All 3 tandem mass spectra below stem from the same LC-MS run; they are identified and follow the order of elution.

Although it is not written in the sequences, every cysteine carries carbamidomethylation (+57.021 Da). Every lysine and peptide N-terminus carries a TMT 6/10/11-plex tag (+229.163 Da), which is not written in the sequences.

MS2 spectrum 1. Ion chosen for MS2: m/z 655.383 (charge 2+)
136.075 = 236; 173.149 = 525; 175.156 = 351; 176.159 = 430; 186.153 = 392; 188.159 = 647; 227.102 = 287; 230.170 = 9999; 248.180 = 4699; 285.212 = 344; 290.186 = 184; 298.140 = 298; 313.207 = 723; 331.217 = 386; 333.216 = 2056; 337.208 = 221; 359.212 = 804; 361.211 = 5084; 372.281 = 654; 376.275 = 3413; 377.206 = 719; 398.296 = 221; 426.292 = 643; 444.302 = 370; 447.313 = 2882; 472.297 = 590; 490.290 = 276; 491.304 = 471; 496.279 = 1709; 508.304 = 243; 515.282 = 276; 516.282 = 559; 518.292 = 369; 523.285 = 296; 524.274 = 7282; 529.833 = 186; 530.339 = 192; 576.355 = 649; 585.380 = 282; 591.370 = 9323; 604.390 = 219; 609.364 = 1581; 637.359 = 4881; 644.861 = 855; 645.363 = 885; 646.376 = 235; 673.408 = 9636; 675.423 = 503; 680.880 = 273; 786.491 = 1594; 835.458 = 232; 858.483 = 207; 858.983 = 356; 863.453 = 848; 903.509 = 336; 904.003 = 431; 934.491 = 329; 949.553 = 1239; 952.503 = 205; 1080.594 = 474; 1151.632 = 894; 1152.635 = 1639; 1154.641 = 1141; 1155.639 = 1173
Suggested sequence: MYLPEAK
Estimated probability: 0.99
Lower-ranked matches: n/a
Modifications: only the fixed ones
Backbone bonds with an ion: 6 of 6
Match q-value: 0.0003
Observed mass: 1308.751 Da
Peak labels: 376.275 -> y1; 447.313 -> y2; 576.355 -> y3; 673.408 -> y4; 337.208 -> y4 2+; 786.491 -> y5; 949.553 -> y6; 361.211 -> b1; 524.274 -> b2; 637.359 -> b3; 863.453 -> b5; 934.491 -> b6; 333.216 -> a1; 496.279 -> a2; 609.364 -> a3; 835.458 -> a5; 646.376 -> precursor-H2O 2+; 227.102 -> internal-PE; 298.140 -> internal-PEA; 136.075 -> Imm-Y; 230.170 -> tag ion

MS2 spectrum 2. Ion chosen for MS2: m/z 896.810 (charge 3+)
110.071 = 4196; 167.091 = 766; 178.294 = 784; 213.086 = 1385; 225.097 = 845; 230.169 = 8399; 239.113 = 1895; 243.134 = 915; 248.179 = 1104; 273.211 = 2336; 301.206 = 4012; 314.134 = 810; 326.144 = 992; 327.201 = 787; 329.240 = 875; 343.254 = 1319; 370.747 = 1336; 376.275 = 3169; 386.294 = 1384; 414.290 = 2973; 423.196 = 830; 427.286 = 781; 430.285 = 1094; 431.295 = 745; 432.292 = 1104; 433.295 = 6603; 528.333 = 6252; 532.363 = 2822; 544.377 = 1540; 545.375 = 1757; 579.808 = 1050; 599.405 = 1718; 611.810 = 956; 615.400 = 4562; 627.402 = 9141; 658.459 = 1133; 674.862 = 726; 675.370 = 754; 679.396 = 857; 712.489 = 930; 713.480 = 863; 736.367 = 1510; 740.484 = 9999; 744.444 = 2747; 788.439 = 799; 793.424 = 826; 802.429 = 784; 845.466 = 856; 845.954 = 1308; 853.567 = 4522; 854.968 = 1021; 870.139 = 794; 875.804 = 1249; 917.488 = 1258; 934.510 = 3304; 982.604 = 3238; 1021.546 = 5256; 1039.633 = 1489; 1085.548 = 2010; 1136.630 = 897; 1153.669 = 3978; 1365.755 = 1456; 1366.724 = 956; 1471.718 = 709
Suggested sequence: AINVLLEGNPDTHSW[+3.9949]EM[+15.9949]VGK
Estimated probability: 0.85
Lower-ranked matches: n/a
Modifications: oxidation to kynurenine on W15 and oxidation on M17
Backbone bonds with an ion: 17 of 19
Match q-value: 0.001
Observed mass: 2687.408 Da
Peak labels: 376.275 -> y1; 433.295 -> y2; 532.363 -> y3; 679.396 -> y4; 1085.548 -> y7; 611.810 -> y8 2+; 301.206 -> b1; 414.290 -> b2; 528.333 -> b3; 627.402 -> b4; 740.484 -> b5; 853.567 -> b6; 982.604 -> b7; 1039.633 -> b8; 1153.669 -> b9; 1365.755 -> b11; 802.429 -> b13 2+; 845.954 -> b14 2+; 615.400 -> y4-CH4SO; 744.444 -> y5-CH4SO; 934.510 -> y6-CH4SO; 1021.546 -> y7-CH4SO; 579.808 -> y8-CH4SO 2+; 793.424 -> b13-H2O 2+; 273.211 -> a1; 386.294 -> a2; 599.405 -> a4; 712.489 -> a5; 213.086 -> internal-PD; 225.097 -> internal-HS; 239.113 -> internal-TH; 243.134 -> internal-LE; 314.134 -> internal-PDT; 326.144 -> internal-THS; 327.201 -> internal-INV; 110.071 -> Imm-H; 230.169 -> tag ion

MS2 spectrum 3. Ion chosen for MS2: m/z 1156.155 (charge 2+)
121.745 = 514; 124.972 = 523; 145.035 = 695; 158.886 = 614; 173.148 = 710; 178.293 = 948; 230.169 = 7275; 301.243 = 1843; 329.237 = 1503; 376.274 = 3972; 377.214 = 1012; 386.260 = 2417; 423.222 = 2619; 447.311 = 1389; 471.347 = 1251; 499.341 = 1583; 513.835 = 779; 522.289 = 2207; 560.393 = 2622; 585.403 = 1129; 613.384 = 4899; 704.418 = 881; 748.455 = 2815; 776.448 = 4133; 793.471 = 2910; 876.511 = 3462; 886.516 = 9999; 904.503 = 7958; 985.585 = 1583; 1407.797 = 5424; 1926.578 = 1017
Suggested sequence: VGINNRPPTVM[+15.9949]PGGDLAK with an M+1 precursor
Estimated probability: 0.85
Lower-ranked matches: n/a
Modifications: oxidation on M11
Backbone bonds with an ion: 8 of 17
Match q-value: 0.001
Observed mass: 2310.295 Da (M+1 peak)
Peak labels: 376.274 -> y1; 447.311 -> y2; 560.393 -> y3; 886.516 -> y7; 329.237 -> b1; 386.260 -> b2; 499.341 -> b3; 613.384 -> b4; 301.243 -> a1; 471.347 -> a3; 230.169 -> tag ion

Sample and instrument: The study's record names Homo sapiens and Mus musculus. Lysis, reduction/alkylation, SP3 trypsin digestion, TMT isobaric labelling, pooling, offline high pH reversed-phase fractionation; nanoLC C18 with DDA on Orbitrap Fusion Lumos, positive mode. Experimental condition: method: TMT isobaric labelling, high pH reversed-phase fractionation, nanoLC-MS/MS DDA; fraction: fraction 3. Proteolytic enzyme: trypsin. How were the ions fragmented? By HCD.